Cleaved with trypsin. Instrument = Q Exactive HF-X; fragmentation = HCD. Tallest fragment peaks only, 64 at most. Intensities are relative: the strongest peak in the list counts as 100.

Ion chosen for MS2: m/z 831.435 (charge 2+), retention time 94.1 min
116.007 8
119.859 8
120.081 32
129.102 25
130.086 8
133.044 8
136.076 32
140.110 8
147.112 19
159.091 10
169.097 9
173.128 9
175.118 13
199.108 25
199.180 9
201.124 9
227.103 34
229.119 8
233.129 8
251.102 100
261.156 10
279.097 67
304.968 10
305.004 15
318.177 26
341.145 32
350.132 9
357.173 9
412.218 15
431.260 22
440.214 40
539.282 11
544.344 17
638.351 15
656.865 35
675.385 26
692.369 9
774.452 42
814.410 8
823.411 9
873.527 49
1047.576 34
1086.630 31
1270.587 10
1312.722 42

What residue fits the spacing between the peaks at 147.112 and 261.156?
Observed 114.044, residue mass 114.043, matched to asparagine (N).

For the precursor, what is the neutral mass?
Neutral mass: 1660.855 Da; formula: (m/z − 1.00728) × 2.

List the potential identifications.
DYAPENVVVMLLGNK (prob. 0.99)

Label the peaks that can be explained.
m/z 147.112: y1
m/z 261.156: y2
m/z 318.177: y3
m/z 431.260: y4
m/z 544.344: y5
m/z 675.385: y6
m/z 774.452: y7
m/z 873.527: y8
m/z 1086.630: y10
m/z 1312.722: y12
m/z 656.865: y12++
m/z 279.097: b2
m/z 350.132: b3
m/z 129.102: y1-H2O
m/z 130.086: y1-NH3
m/z 251.102: a2
m/z 169.097: int(AP)
m/z 199.108: int(PE-CO)
m/z 227.103: int(PE)
m/z 341.145: int(PEN)
m/z 440.214: int(PENV)
m/z 539.282: int(PENVV)
m/z 638.351: int(PENVVV)
m/z 136.076: imm. Y

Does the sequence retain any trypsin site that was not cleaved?
No site was missed.

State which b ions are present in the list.
b2 and b3.